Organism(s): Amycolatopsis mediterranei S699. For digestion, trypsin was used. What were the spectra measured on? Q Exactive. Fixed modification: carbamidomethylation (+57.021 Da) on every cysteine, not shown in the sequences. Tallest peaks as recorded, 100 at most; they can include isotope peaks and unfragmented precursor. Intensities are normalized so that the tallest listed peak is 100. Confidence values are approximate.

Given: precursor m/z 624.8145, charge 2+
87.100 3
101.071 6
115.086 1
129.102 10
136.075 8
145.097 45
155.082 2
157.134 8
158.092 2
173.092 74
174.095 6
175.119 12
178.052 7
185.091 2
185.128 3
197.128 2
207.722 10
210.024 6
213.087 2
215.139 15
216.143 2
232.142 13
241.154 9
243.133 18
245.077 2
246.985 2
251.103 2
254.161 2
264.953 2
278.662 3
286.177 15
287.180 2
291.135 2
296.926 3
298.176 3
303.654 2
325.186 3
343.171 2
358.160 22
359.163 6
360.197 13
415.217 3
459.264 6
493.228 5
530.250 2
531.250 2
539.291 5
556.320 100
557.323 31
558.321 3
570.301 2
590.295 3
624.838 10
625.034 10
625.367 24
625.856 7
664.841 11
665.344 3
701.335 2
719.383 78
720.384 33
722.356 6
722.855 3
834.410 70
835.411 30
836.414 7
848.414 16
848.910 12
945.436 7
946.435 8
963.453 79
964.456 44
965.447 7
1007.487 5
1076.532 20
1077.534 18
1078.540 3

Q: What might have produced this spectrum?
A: {"TAIEDYPVQGR": "confident, 99%"}

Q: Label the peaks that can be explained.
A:
m/z 101.071: imm Q
m/z 136.075: imm Y
m/z 145.097: a2
m/z 155.082: b2-H2O
m/z 157.134: internal-AI-CO
m/z 158.092: y1-NH3
m/z 173.092: b2
m/z 174.095: b2 iso1
m/z 175.119: y1
m/z 185.128: internal-AI
m/z 197.128: internal-PV
m/z 215.139: internal-IE-CO
m/z 216.143: internal-IE-CO iso1
m/z 232.142: y2
m/z 243.133: internal-IE
m/z 245.077: internal-ED
m/z 278.662: y5 2+
m/z 286.177: b3
m/z 287.180: b3 iso1
m/z 325.186: internal-PVQ
m/z 343.171: y3-NH3
m/z 358.160: internal-IED
m/z 359.163: internal-IED iso1
m/z 360.197: y3
m/z 415.217: b4
m/z 459.264: y4
m/z 530.250: b5
m/z 539.291: y5-NH3
m/z 556.320: y5
m/z 557.323: y5 iso1
m/z 558.321: y5 iso2
m/z 719.383: y6
m/z 720.384: y6 iso1
m/z 834.410: y7
m/z 835.411: y7 iso1
m/z 836.414: y7 iso2
m/z 945.436: y8-H2O
m/z 946.435: y8-NH3
m/z 963.453: y8
m/z 964.456: y8 iso1
m/z 1076.532: y9
m/z 1077.534: y9 iso1
m/z 1078.540: y9 iso2

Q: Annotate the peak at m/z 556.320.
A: m/z 556.320 corresponds to y5, i.e. the last 5 residues (PVQGR), charge 1+.

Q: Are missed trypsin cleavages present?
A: None present.